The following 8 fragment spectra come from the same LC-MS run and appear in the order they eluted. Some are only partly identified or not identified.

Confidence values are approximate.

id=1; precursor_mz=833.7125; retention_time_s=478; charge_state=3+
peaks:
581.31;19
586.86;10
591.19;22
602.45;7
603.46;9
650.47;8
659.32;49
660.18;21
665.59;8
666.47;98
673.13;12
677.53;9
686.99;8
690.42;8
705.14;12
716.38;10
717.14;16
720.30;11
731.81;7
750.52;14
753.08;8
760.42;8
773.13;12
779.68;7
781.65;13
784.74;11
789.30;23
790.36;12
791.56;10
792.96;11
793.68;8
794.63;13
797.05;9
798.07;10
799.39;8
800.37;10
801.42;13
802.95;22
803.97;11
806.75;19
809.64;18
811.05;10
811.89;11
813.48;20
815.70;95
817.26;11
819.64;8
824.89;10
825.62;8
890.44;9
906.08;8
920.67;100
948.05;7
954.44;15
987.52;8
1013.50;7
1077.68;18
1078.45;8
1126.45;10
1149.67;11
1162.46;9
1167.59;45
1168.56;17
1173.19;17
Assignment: [TMT6plex]-DQADGSRASVDSGSSEEQGGSSR selected as M+1 (almost certain, 99%)
Monoisotopic mass: 2497.1116 Da; Cleavages seen: 8 of 22
Identified fragments: 920.67 (y19^2), 666.47 (b11^2), 659.32 (b4), 1167.59 (y12), 591.19 (y6), 660.18 (b4+i), 1077.68 (y22^2), 1168.56 (y12+i), 954.44 (b17^2), 720.30 (y7), 716.38 (b5), 1162.46 (b22^2), 825.62 (b15^2)

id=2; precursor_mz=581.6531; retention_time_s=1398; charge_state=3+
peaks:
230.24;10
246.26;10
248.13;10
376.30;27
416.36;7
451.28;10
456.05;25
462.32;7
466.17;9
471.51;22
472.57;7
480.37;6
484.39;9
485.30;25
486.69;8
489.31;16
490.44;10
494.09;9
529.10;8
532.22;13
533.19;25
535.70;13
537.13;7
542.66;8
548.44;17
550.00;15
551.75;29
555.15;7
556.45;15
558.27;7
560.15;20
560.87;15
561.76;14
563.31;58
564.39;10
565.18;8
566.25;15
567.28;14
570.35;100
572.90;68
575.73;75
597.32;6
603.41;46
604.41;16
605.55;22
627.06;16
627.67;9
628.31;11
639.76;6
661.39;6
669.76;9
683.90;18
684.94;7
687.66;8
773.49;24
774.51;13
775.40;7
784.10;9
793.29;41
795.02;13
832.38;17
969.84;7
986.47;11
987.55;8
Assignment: [TMT6plex]-GMDNQGHK[Acetyl]NLK[TMT6plex] selected as M+1 (almost certain, 99%)
Monoisotopic mass: 1740.9347 Da; Cleavages seen: 8 of 10
Identified fragments: 570.35 (b8^2), 603.41 (y3), 376.30 (y1), 485.30 (b7^2), 456.05 (y5^2), 533.19 (b3), 773.49 (y4), 605.55 (y8^2), 683.90 (b10^2), 548.44 (y7^2), 832.38 (b6), 604.41 (y3+i), 489.31 (y2), 774.51 (y4+i), 484.39 (y6^2), 775.40 (b5)

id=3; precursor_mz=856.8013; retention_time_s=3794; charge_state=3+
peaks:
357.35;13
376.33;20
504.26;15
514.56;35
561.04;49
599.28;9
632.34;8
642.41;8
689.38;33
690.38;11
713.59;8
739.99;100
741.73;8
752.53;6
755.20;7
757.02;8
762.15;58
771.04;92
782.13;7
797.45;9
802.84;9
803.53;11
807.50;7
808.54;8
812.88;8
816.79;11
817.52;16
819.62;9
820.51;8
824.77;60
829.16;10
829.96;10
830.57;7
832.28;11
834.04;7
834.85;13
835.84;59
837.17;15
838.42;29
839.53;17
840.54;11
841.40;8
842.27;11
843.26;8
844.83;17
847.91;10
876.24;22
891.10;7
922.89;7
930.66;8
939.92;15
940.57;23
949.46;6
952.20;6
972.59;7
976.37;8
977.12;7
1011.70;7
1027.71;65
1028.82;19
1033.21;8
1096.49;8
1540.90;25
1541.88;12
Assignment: [TMT6plex]-VRIDEYDYSK[Acetyl]PIQGQQK[TMT6plex] selected as M+1 (almost certain, 99%)
Monoisotopic mass: 2566.3797 Da; Cleavages seen: 12 of 16
Identified fragments: 771.04 (b10^2), 1027.71 (y7), 762.15 (b10-H2O^2), 561.04 (b7^2), 514.56 (b10^3 or y7^2), 689.38 (y4), 1540.90 (b10), 876.24 (b12^2), 376.33 (y1), 1028.82 (y7+i), 817.52 (y5), 939.92 (b13^2), 504.26 (y2), 357.35 (b4^2), 1541.88 (b10+i), 690.38 (y4+i), 599.28 (y8^2), 819.62 (b11^2), 713.59 (b4), 632.34 (y3), 1096.49 (b16^2), 642.41 (b8^2), 930.66 (y6), 782.13 (y11^2)

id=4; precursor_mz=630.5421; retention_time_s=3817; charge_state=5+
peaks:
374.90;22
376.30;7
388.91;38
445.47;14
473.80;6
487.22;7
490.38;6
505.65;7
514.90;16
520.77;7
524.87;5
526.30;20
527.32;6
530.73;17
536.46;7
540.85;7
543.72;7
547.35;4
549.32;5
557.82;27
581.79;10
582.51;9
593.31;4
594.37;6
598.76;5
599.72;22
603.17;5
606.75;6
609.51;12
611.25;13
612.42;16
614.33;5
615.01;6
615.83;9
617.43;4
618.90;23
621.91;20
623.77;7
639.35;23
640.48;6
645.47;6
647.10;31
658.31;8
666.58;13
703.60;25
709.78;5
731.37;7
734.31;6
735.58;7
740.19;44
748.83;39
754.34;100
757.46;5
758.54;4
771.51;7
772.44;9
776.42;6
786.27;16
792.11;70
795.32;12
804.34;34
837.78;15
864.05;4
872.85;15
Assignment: [TMT6plex]-PAQLHIGFQALHQFC[Carbamidomethyl]AQHGRPPRPR (almost certain, 99%)
Monoisotopic mass: 3147.6729 Da; Mass error: +0.4 ppm; Cleavages seen: 9 of 24
Identified fragments: 754.34 (y19^3), 792.11 (y20^3), 740.19 (y12^2), 388.91 (b5^2), 804.34 (y13^2), 647.10 (b10^2), 557.82 (b13^3), 703.60 (b11^2), 639.35 (b4), 526.30 (b3), 872.85 (y14^2), 445.47 (b6^2), 611.25 (b9^2 or a4), 666.58 (y11^2), 772.44 (b12^2 or b18^3), 640.48 (b4+i), 776.42 (b5), 527.32 (b3+i)

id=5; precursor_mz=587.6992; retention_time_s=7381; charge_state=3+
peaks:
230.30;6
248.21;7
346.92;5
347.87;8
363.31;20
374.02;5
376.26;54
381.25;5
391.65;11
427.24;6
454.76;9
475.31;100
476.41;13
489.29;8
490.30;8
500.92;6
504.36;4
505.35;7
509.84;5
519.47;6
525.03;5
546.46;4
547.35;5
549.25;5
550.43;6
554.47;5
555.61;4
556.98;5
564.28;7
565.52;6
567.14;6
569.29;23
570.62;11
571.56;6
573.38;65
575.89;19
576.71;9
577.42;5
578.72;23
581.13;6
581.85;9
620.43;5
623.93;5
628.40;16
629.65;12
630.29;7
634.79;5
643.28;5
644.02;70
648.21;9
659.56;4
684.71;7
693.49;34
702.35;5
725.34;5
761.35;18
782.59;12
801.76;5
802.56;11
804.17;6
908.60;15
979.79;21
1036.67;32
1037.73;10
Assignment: [TMT6plex]-GLFTLFAGHLVK[TMT6plex] (almost certain, 99%)
Monoisotopic mass: 1760.0755 Da; Mass error: +0.2 ppm; Cleavages seen: 8 of 11
Identified fragments: 475.31 (y2), 644.02 (b10^2), 376.26 (y1), 693.49 (b11^2), 1036.67 (b8), 979.79 (b7), 363.31 (y4^2), 761.35 (b5), 908.60 (b6), 476.41 (y2+i), 782.59 (y5), 1037.73 (b8+i), 581.85 (prec-H2O^3), 454.76 (b6^2 or y10^3), 648.21 (b4), 500.92 (y7^2), 427.24 (y6^2), 547.35 (b3)

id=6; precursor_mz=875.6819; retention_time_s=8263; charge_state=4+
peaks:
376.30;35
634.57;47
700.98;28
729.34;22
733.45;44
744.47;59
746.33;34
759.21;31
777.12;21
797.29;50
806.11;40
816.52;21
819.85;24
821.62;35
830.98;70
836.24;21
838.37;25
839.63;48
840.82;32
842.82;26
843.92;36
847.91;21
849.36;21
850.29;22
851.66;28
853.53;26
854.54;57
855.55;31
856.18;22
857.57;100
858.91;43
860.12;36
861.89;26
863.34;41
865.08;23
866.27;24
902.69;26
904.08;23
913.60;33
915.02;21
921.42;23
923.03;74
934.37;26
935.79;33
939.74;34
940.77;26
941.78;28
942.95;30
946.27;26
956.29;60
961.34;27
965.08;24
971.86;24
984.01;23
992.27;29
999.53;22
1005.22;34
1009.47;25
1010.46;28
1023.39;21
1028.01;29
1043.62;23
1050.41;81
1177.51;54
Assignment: [TMT6plex]-FFTGDVFGYHGYTFAN[Deamidated]LGEHEFVEEK[TMT6plex] (about even, 60%); or [TMT6plex]-FFTGDVFGYHGYTFANLGEHEFVEEK[TMT6plex] selected as M+1 (less likely, 25%)
Identified fragments, assuming the first: 1050.41 (y16^2), 956.29 (b23^3), 1177.51 (b19^2), 797.29 (b5), 634.57 (y3), 733.45 (y4), 376.30 (y1), 1028.01 (b16^2), 700.98 (b10^2 or y16^3), 861.89 (b13^2), 1009.47 (y6), 819.85 (y19^3), 1043.62 (b7), 729.34 (b11^2), 816.52 (y12^2)

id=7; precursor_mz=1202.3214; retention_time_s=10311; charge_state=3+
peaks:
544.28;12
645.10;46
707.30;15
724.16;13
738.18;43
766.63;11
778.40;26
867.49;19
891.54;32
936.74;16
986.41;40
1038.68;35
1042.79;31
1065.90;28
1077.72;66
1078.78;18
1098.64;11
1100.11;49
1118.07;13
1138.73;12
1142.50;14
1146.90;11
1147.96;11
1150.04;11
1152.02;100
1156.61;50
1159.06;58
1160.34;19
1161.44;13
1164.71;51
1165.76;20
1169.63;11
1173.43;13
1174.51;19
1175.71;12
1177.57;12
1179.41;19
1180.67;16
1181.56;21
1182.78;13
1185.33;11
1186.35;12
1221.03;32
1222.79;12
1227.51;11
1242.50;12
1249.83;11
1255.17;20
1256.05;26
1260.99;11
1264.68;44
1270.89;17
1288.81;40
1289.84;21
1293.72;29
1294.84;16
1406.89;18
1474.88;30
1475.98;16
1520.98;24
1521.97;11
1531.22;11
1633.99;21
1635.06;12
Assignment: [TMT6plex]-GSAVYAIFLHWPEN[Deamidated]GVLNLESPITTSTTK[TMT6plex] (highly likely, 95%)
Monoisotopic mass: 3603.9230 Da; Mass error: +5.4 ppm; Cleavages seen: 14 of 28
Identified fragments: 1077.72 (y8), 1159.06 (y19^2), 1164.71 (y9), 1156.61 (b19^2), 1100.11 (b18^2), 645.10 (b10^2), 1264.68 (b21^2), 738.18 (b11^2), 1288.81 (b10), 986.41 (b16^2), 1038.68 (b8), 891.54 (b7), 1221.03 (b20^2), 1474.88 (b11), 1293.72 (y10), 778.40 (b6), 1520.98 (y12), 1289.84 (b10+i), 1633.99 (y13), 1165.76 (y9+i), 867.49 (y6), 1078.78 (y8+i), 1406.89 (y11), 1294.84 (y10+i), 1475.98 (b11+i), 544.28 (b4), 1635.06 (y13+i), 766.63 (y5), 1521.97 (y12+i)

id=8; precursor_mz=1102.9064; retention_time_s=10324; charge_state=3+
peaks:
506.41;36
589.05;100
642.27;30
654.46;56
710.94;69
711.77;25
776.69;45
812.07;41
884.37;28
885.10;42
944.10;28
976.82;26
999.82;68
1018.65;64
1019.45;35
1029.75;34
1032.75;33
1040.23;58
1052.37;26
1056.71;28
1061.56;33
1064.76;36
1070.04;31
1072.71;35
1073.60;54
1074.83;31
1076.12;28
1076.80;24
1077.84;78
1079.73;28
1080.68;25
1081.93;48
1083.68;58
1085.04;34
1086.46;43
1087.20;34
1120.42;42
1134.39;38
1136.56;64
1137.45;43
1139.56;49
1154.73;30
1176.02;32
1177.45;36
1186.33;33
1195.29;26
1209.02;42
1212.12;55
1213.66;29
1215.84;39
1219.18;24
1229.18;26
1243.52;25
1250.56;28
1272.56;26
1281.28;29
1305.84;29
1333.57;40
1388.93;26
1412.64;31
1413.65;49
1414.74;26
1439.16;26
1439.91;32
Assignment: [TMT6plex]-SVDVTNTTFLLMAASIYLHDQNPDAALR selected as M+1 (less likely, 15%); or [TMT6plex]-SVDVTN[Deamidated]TTFLLMAASIYLHDQNPDAALR (less likely, 15%); or [TMT6plex]-SVDVTNTTFLLMAASIYLHDQN[Deamidated]PDAALR (less likely, 5%)
Identified fragments, assuming the first: 999.82 (y18^2 or y9), 1136.56 (y10), 1212.12 (b20^2), 1137.45 (y10+i), 1412.64 (y12), 642.27 (y6), 1056.71 (y19^2), 884.37 (y8), 1439.16 (b24^2), 1076.80 (b18-H2O^2)

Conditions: The sample was prepared from Homo sapiens. Cell lysates digested, acetyl-lysine peptides enriched with an antibody, TMT-10plex labelled with a pooled bridge channel, analysed by LC-MS/MS on an Orbitrap Fusion. Conditions of this sample: material: cells; health: high grade serous ovarian cancer; extract: acetyl-lysine peptide enrichment (acetylome); multiplexed conditions: cell line pairs (platinum-sensitive and resistant), carboplatin 8 h, 24 h or vehicle, plus bridge channel. The peptides come from proteins digested with trypsin. Acquisition: CID on Orbitrap Fusion. Expect fragment mass errors of up to 0.5 m/z.